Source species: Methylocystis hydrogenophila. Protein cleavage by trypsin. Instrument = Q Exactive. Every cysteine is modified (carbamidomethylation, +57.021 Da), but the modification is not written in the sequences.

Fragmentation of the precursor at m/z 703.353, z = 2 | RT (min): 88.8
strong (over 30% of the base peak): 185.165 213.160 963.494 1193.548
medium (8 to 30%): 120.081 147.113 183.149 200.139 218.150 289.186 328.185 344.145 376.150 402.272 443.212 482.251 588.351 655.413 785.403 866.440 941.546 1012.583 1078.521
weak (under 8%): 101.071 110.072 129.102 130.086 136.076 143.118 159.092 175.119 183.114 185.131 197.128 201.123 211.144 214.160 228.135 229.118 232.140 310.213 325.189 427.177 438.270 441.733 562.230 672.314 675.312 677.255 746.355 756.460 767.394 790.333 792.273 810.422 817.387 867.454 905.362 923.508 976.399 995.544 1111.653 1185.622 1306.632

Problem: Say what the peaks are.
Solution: 185.165 (a2), 963.494 (y8), 1193.548 (y10), 213.160 (b2), 588.351 (y5), 482.251 (y8^2), 200.139 (y2-H2O), 1078.521 (y9), 289.186 (y3), 376.150 (internal DPY), 402.272 (y4), 344.145 (internal LDD), 328.185 (b3), 218.150 (y2), 147.113 (y1), 866.440 (y7), 443.212 (b4), 229.118 (internal LD), 129.102 (y1-H2O), 1306.632 (y11), 675.312 (internal PYDWL), 562.230 (internal PYDW), 136.076 (immonium Y), 746.355 (internal PYDWLA), 130.086 (y1-NH3), 201.123 (y2-NH3), 159.092 (immonium W)

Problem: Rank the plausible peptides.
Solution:
1. VLDDPYDWLAAK 99%

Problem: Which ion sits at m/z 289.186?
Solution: Peak at m/z 289.186, assigned y3: the last 3 residues (AAK), charge 1+.

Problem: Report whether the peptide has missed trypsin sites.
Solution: No missed cleavages.